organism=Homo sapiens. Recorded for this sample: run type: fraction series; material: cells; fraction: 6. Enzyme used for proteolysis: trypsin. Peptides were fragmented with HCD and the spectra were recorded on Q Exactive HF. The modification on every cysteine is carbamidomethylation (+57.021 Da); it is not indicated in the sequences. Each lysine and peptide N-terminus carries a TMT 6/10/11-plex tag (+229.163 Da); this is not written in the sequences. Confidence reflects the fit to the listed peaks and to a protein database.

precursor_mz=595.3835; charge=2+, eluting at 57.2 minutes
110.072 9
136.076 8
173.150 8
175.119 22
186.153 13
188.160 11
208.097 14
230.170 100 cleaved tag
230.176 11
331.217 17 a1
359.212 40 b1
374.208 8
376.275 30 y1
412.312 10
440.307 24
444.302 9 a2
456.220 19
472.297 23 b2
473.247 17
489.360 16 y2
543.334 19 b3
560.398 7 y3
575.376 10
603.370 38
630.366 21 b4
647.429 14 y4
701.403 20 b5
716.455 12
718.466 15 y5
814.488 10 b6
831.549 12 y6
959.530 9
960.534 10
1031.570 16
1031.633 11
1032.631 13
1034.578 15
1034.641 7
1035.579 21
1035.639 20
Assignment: ELASALK, probability 0.85; else ELASAIK, probability 0.10
PTMs: only the fixed ones
Mass error: +3.4 ppm
Share of listed intensity explained: 50%
Bond coverage: 6 of 6
Neutral mass: 1188.752 Da